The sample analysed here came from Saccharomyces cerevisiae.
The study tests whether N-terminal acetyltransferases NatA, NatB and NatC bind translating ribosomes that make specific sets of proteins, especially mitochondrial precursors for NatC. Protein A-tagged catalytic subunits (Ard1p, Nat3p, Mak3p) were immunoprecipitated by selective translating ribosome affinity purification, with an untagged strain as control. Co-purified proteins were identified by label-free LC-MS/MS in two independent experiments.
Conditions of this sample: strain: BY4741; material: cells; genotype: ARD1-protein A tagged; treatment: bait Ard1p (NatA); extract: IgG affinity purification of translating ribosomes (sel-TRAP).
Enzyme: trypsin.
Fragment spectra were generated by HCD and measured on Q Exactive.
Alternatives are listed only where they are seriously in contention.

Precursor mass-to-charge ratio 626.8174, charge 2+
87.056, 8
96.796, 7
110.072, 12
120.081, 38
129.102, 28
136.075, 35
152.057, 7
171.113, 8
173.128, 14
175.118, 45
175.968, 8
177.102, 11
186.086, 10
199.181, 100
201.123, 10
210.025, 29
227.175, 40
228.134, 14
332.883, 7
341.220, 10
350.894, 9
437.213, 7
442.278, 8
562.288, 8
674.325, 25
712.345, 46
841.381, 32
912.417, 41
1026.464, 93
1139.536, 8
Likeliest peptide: ILNAEFQFDR (prob. 0.99)
Mods: none | Molecular formula: C57H85N15O17 | Calculated mass: 1251.6248 Da | Precursor mass error: -3.6 ppm | Backbone bonds with an ion: 7 of 9 | Order not shown by the fragments: F6-Q7, F8-D9
Explained peaks:
87.056, 8 (N immonium)
96.796, 7 (unassigned)
110.072, 12 (unassigned)
120.081, 38 (F immonium)
129.102, 28 (unassigned)
136.075, 35 (unassigned)
152.057, 7 (unassigned)
171.113, 8 (unassigned)
173.128, 14 (unassigned)
175.118, 45 (y1)
175.968, 8 (unassigned)
177.102, 11 (unassigned)
186.086, 10 (NA internal)
199.181, 100 (a2)
201.123, 10 (unassigned)
210.025, 29 (unassigned)
227.175, 40 (b2)
228.134, 14 (LN internal)
332.883, 7 (unassigned)
341.220, 10 (b3)
350.894, 9 (unassigned)
437.213, 7 (y3)
442.278, 8 (unassigned)
562.288, 8 (unassigned)
674.325, 25 (unassigned)
712.345, 46 (y5)
841.381, 32 (y6)
912.417, 41 (y7)
1026.464, 93 (y8)
1139.536, 8 (y9)